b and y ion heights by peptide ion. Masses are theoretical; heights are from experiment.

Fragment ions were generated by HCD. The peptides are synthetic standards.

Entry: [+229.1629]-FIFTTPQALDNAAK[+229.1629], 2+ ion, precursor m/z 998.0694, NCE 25
> 490.323[50] [b2]
> 632.393[50] [y4]
> 839.486[100] [b5]
> 1156.652[50] [y9]

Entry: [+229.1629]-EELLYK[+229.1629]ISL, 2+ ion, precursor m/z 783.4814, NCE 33
> 359.213[24] [b1]
> 488.255[34] [b2]
> 601.339[32] [b3]
> 617.876[99] [b6^2]
> 674.418[100] [b7^2]
> 689.476[19] [y4]
> 714.424[35] [b4]
> 717.934[82] [b8^2]
> 852.539[28] [y5]
> 877.487[18] [b5]
> 965.623[15] [y6]
> 1078.707[19] [y7]
> 1207.750[12] [y8]

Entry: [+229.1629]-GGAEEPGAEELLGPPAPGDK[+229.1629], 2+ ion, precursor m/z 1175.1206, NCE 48
> 287.192[19] [b1]
> 344.213[39] [b2]
> 376.276[79] [y1]
> 415.250[55] [b3]
> 491.303[6] [y2]
> 544.293[97] [b4]
> 548.324[11] [y3]
> 645.377[100] [y4]
> 673.335[91] [b5]
> 716.414[9] [y5]
> 770.388[9] [b6]
> 813.467[9] [y6]
> 827.410[19] [b7]
> 898.447[15] [b8]
> 910.520[7] [y7]
> 967.541[2] [y8]
> 1027.489[18] [b9]
> 1156.532[16] [b10]
> 1269.616[3] [b11]